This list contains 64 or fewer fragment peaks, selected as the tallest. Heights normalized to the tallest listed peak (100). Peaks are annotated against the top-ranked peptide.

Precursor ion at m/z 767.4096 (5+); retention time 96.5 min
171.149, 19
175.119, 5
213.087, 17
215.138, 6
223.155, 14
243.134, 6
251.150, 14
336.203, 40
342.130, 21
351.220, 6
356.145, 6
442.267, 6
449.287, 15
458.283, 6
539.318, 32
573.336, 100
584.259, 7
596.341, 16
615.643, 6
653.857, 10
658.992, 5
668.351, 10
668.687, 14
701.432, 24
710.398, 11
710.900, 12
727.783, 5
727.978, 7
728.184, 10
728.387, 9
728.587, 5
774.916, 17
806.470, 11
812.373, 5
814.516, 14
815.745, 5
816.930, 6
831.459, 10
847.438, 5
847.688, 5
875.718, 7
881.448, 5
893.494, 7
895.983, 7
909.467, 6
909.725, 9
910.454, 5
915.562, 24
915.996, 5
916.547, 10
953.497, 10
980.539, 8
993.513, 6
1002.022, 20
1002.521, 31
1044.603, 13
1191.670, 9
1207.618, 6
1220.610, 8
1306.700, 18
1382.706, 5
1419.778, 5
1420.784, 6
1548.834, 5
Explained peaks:
- 175.119: y1
- 573.336: y5
- 701.432: y6
- 351.220: y6 2+
- 814.516: y7
- 915.562: y8
- 458.283: y8 2+
- 1044.603: y9
- 1191.670: y10
- 596.341: y10 2+
- 1306.700: y11
- 653.857: y11 2+
- 1419.778: y12
- 710.398: y12 2+
- 1548.834: y13
- 774.916: y13 2+
- 831.459: y14 2+
- 895.983: y15 2+
- 953.497: y16 2+
- 1002.022: y17 2+
- 668.351: y17 3+
- 727.783: y31 5+
- 336.203: b3
- 449.287: b4
- 915.996: b16 2+
- 1207.618: b21 2+
- 881.448: b23 3+
- 993.513: y17-NH3 2+
- 916.547: b8-NH3
- 171.149: a2
- 213.087: int(PS[+27.9949])
- 215.138: int(TL)
- 223.155: int(HI-CO)
- 243.134: int(EI)
- 251.150: int(HI)
- 342.130: int(EPS[+27.9949])
- 442.267: int(IIQS)
- 584.259: int(PDEIE)
- 668.687: y17 3+ M+1
- 710.900: y12 2+ M+1
- 727.978: y31 5+ M+1
- 728.184: y31 5+ M+2
- 728.387: y31 5+ M+3
- 1002.521: y17 2+ M+1
- 1420.784: y12 M+1
Top hit: VVHIIQSREPS[+27.9949]LKNSNPDEIEIDFETLKPSTLR
How sure: very weak
Runners-up: VVHIIQS[+27.9949]REPSLKNSNPDEIEIDFETLKPSTLR - very weak; VVHIIQSREPSLKNS[+27.9949]NPDEIEIDFETLKPSTLR - very weak; VVHIIQSREPSLK[+27.9949]NSNPDEIEIDFETLKPSTLR - very weak
Same sequence; the site is what is uncertain.
Protein: Bromodomain-containing protein 4 (BRD4, O60885)
Taxon: Homo sapiens
Neutral mass: 3832.012 Da

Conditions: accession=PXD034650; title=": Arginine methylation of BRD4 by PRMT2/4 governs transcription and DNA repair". The material is from Homo sapiens. Recorded for this sample: strain: HEK293T; material: Myc-BRD4 immunoprecipitate gel band; genotype: overexpression of Myc-BRD4. Digestion: trypsin. Precursors were fragmented using HCD; instrument: Orbitrap Fusion Lumos.